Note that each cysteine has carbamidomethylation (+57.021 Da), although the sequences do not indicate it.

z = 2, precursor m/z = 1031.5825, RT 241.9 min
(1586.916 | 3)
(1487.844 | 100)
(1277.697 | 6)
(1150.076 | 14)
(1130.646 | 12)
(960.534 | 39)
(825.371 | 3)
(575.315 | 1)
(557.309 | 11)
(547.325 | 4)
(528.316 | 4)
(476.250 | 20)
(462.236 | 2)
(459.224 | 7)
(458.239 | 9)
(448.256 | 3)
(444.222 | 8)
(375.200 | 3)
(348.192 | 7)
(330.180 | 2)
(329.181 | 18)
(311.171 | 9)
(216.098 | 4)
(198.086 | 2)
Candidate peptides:
* QSIFVPLFGIPAATVTATTK [favoured]
* QSLFVPLFGIPAATVTATTK [outside chance]
I/L variants: identical fragment masses.
Peak annotations (top candidate):
y15: 1487.844
y10: 960.534
b4: 476.250
b3: 329.181
y12: 1130.646
b5-H2O: 557.309
b3-H2O: 311.171
b4-H2O: 458.239
SIF internal: 348.192
b4-NH3: 459.224
y13: 1277.697
b2: 216.098
a5: 547.325
PLFGI internal: 528.316
a4: 448.256
y16: 1586.916
SIF-H2O internal: 330.180
b2-H2O: 198.086
b5: 575.315

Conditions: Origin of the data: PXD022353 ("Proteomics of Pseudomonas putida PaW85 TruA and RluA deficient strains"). The sample derives from Pseudomonas putida KT2440. Sample details: strain: PaW85 (KT2440 isogenic); material: whole cells; genotype: rluA deletion; medium: M9 glucose + casamino acids; time: mid-log phase. The protease used was trypsin. Acquisition instrument: LTQ Orbitrap XL.